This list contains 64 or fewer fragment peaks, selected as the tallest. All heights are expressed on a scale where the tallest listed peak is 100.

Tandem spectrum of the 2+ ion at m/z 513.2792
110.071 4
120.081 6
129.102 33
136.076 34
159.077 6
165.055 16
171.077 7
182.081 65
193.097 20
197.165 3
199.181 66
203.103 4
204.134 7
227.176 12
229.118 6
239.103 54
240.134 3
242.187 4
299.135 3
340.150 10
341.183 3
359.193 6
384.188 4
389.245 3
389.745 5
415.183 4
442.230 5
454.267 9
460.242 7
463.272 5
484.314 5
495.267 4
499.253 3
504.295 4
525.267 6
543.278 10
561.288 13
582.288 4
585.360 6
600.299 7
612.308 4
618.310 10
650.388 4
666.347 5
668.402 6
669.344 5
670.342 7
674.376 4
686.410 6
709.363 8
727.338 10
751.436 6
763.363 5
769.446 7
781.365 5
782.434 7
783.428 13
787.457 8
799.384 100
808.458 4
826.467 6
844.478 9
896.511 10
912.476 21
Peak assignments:
  182.081 y1 +Y
  239.103 y2 +G
  340.150 y3 +T
  799.384 y7
  912.476 y8 +I
  227.176 b2 +LI
  484.314 b4 +KE
  585.360 b5 +T
  686.410 b6 +T
  787.457 b7 +T
  844.478 b8 +G
  668.402 b6-H2O
  769.446 b7-H2O
  826.467 b8-H2O
  199.181 a2
  159.077 int. TG
  203.103 int. TT
  242.187 int. IK
  341.183 int. KET-H2O
  359.193 int. KET
  460.242 int. KETT
  136.076 immonium Y
Rank 1: LIKETTTGY 99%
Calculated monoisotopic mass: 1024.5441 Da
Mass error: -0.2 ppm
Intensity explained: 59%
Bonds covered: 7 of 8
Precursor neutral mass: 1024.544 Da
Residues whose order the peaks leave open: K3-E4

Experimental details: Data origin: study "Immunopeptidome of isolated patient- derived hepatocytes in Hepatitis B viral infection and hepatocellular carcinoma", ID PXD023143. Species: Homo sapiens. No digest: the peptides were measured without adding a protease. The mass spectrometer used was Orbitrap Fusion Lumos, with HCD as the fragmentation method.